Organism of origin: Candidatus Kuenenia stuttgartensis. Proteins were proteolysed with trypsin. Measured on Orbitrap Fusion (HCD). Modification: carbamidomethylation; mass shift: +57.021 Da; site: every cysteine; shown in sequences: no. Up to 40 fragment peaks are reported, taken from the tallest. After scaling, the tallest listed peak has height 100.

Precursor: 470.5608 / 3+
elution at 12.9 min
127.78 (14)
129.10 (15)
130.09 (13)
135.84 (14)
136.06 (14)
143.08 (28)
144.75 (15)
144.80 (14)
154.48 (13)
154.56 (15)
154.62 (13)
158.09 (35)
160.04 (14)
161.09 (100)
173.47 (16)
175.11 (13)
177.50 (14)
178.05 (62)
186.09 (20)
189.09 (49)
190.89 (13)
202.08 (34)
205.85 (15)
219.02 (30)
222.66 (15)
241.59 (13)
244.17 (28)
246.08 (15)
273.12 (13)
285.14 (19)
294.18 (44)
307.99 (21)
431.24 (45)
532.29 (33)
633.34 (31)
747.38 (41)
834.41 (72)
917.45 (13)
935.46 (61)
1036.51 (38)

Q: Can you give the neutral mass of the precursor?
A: The value is 1408.661 Da, the product of (m/z − 1.00728) and 3.

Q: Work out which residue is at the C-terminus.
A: K = lysine.

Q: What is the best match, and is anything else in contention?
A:
1) TSNATTSNTTHFK (secure)

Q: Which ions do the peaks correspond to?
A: 129.10 y1-H2O, 130.09 y1-NH3, 158.09 int NA-CO, 161.09 a2, 186.09 int NA, 189.09 b2, 202.08 int SN, 273.12 int SNA, 285.14 int HF, 294.18 y2, 431.24 y3, 532.29 y4, 633.34 y5, 747.38 y6, 834.41 y7, 917.45 y8-H2O, 935.46 y8, 1036.51 y9

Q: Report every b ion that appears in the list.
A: b2.

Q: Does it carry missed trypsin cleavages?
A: No site was missed.

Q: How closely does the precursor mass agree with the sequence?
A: The mass error is +1.6 ppm, as the calculated m/z is 470.5600.

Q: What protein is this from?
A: S-layer protein (KsCSTR_09970, A0A6G7GLF5, Kuenenia stuttgartiensis), residues 946 to 958.